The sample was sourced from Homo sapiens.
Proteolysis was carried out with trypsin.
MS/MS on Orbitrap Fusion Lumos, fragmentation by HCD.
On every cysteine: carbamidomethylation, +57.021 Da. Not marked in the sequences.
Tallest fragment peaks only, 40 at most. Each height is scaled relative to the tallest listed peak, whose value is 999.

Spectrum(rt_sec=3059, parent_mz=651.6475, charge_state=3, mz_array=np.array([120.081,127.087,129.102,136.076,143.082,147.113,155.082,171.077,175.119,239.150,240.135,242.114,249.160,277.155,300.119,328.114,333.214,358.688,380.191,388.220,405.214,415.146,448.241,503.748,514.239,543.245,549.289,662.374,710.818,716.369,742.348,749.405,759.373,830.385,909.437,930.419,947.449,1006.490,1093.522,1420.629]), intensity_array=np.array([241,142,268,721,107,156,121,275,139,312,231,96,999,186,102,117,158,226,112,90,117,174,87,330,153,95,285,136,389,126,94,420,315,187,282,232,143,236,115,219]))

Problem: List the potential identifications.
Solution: YIQKPDN[Deamidated]SPCSITDSVK
Probability correct: 90%
Other contenders: none in contention

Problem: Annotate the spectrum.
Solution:
- 129.102: y1-H2O
- 136.076: Y immonium
- 147.113: y1
- 249.160: a2
- 277.155: b2
- 300.119: int. N[Deamidated]SP
- 328.114: int. PDN[Deamidated]
- 333.214: y3
- 405.214: b3
- 415.146: int. PDN[Deamidated]S
- 448.241: y4
- 503.748: y9(2+)
- 514.239: b9-NH3(2+)
- 549.289: y5
- 662.374: y6
- 710.818: y13(2+)
- 749.405: y7
- 830.385: y15-NH3(2+)
- 909.437: y8
- 930.419: b8-NH3
- 947.449: b8
- 1006.490: y9
- 1093.522: y10
- 1420.629: y13